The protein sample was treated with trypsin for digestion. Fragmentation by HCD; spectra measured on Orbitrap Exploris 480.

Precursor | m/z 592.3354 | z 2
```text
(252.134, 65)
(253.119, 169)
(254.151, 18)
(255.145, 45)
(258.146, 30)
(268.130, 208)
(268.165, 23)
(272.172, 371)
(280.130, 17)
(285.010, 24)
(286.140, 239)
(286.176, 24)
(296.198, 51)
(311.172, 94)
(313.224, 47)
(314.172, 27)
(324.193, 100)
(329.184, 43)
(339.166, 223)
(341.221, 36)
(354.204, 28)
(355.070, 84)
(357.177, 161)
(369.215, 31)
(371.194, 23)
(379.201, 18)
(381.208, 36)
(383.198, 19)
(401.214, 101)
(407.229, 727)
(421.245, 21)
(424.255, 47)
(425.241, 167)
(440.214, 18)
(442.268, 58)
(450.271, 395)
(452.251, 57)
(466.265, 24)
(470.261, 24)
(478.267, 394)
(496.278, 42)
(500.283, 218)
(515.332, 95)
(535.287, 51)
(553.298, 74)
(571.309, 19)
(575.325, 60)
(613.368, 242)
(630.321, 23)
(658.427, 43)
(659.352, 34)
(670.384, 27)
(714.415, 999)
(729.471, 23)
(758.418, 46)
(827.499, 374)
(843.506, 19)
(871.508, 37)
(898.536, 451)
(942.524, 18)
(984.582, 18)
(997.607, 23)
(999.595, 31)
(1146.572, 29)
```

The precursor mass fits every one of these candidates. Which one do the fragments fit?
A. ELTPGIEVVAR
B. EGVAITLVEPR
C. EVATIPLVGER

Option: B; peptide: EGVAITLVEPR. Matched ions (b and y): 0 for A, 12 for B and 1 for C.

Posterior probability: 0.99
Assignments: y2+ 272.172; y3+ 401.214; y4+ 500.283; y5+ 613.368; y6+ 714.415; y7+ 827.499; y8+ 898.536; y9+ 997.607; b3+ 286.140; b4+ 357.177; b5+ 470.261; b6+ 571.309; y2-NH3+ 255.145; b3-H2O+ 268.130; b4-H2O+ 339.166; b5-H2O+ 452.251; b6-H2O+ 553.298; a3+ 258.146; a4+ 329.184; a5+ 442.268; AIT-H2O internal 268.165; AIT internal 286.176; GVAI internal 341.221